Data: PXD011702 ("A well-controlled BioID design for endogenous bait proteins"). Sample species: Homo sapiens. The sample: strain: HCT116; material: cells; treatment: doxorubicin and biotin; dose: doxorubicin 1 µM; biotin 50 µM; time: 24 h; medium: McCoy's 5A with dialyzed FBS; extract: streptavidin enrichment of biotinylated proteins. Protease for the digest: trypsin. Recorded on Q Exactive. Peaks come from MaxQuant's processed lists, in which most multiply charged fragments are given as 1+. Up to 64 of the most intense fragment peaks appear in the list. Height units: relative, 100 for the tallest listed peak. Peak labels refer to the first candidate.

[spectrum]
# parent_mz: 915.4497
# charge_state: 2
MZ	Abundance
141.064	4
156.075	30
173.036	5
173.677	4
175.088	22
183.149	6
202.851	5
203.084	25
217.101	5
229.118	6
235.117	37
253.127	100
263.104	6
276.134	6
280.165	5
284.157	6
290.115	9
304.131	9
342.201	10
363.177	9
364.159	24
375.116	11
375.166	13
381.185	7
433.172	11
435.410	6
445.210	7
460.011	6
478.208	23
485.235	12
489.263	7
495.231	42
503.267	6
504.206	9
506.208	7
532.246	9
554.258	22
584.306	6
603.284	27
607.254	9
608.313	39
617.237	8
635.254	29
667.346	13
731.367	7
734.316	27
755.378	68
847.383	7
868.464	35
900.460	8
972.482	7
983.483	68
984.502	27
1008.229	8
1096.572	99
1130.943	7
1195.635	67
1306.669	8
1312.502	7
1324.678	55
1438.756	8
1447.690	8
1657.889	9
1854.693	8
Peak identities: 156.075 (y1) | 253.127 (y2) | 381.185 (y3) | 495.231 (y4) | 608.313 (y5) | 755.378 (y6) | 868.464 (y7) | 983.483 (y8) | 1096.572 (y9) | 1195.635 (y10) | 1324.678 (y11) | 203.084 (b2) | 290.115 (b3) | 506.208 (b5) | 635.254 (b6) | 734.316 (b7) | 235.117 (y2-H2O) | 363.177 (y3-H2O) | 364.159 (y3-NH3) | 478.208 (y4-NH3) | 1306.669 (y11-H2O) | 375.116 (b4-H2O) | 617.237 (b6-H2O) | 175.088 (a2) | 607.254 (a6) | 217.101 (internal CL) | 229.118 (internal EV) | 304.131 (internal SCL) | 342.201 (internal LEV) | 375.166 (internal ASCL) | 433.172 (internal SCLE) | 445.210 (internal CLEV) | 489.263 (internal LDLF)
Hits:
  MASCLEVLDLFLNQPH (prob. 99%)
PTMs: none
Theoretical neutral mass: 1828.8852 Da
Precursor error: -0.2 ppm
Matched intensity: 77%
Species: Homo sapiens
Precursor neutral mass: 1828.885 Da
Order not shown by the fragments: M1-A2, C4-L5